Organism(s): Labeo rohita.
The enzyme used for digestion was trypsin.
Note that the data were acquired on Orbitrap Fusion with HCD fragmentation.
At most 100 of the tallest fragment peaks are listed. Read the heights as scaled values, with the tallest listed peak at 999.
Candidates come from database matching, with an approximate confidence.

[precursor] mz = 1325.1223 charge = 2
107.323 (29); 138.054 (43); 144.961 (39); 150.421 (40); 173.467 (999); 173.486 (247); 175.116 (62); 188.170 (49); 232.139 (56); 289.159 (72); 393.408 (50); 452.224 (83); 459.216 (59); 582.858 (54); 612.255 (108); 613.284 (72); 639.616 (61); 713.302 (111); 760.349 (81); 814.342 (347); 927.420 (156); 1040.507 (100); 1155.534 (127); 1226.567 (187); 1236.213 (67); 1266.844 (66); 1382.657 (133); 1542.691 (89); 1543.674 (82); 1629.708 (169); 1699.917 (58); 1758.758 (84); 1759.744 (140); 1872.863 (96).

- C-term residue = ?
  Arginine [R].

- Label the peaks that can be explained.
  175.116,y1 +R
232.139,y2 +G
289.159,y3 +G
452.224,y4 +Y
612.255,y5 +C[Carbamidomethyl]
713.302,y6 +T
814.342,y7 +T
927.420,y8 +I
1040.507,y9 +L
1155.534,y10 +D
1226.567,y11 +A
1382.657,y13 +GV
1542.691,y14 +C[Carbamidomethyl]
1629.708,y15 +S
1758.758,y16 +E
459.216,b5
613.284,b7-H2O
760.349,b8-H2O

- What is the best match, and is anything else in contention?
  SAVNSATFLESC[Carbamidomethyl]GVADLITTC[Carbamidomethyl]YGGR - confident

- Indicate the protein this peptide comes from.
  Glycerol-3-phosphate dehydrogenase [NAD(+)] (H4Q32_030435, A0ABQ8LRK8), residues 245 to 269 (not unique: other genes encoding it, 1).